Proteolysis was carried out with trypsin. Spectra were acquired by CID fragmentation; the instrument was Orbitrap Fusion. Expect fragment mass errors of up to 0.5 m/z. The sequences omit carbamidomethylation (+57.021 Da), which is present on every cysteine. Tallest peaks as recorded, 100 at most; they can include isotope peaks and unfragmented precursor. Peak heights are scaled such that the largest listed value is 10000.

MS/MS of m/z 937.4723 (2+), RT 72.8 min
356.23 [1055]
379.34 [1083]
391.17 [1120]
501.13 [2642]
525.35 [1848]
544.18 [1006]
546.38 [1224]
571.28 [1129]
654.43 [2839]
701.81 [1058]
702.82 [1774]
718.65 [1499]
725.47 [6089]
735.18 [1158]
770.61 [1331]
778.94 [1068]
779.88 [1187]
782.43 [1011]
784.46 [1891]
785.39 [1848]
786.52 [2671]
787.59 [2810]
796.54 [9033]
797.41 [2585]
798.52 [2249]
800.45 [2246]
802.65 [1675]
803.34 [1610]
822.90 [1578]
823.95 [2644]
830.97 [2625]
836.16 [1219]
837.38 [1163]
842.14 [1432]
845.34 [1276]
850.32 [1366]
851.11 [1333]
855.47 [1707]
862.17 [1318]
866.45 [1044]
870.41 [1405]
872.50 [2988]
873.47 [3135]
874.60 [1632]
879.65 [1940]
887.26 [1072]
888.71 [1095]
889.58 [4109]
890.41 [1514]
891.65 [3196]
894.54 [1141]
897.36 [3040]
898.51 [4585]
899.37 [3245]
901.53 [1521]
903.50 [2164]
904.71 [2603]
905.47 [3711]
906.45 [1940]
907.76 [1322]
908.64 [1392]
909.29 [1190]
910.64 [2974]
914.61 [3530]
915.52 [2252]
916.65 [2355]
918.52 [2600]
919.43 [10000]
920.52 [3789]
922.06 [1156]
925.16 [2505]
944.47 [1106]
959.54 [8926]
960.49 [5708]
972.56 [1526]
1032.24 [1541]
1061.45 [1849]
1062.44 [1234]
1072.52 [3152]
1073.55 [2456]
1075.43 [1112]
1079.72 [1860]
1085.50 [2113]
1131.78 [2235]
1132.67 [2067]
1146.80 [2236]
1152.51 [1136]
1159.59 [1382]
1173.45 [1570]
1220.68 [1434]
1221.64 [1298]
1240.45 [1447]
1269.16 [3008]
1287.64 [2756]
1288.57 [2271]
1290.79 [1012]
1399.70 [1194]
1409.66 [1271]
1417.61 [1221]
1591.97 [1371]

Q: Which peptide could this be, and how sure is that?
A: ACLLENTLYAAEQLHQ
Estimated confidence: 99%

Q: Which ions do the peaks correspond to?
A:
  379.34 y3-H2O
  525.35 y4
  654.43 y5
  725.47 y6
  784.46 b7-H2O
  796.54 y7
  797.41 y7 13C
  898.51 b8-NH3
  899.37 b8-NH3 13C
  959.54 y8
  960.49 y8 13C
  1072.52 y9
  1073.55 y9 13C
  1220.68 b11
  1221.64 b11 13C
  1287.64 y11
  1288.57 y11 13C
  1399.70 y12-NH3

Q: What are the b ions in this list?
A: b11.

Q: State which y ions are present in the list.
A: y4, y5, y6, y7, y8, y9 and y11.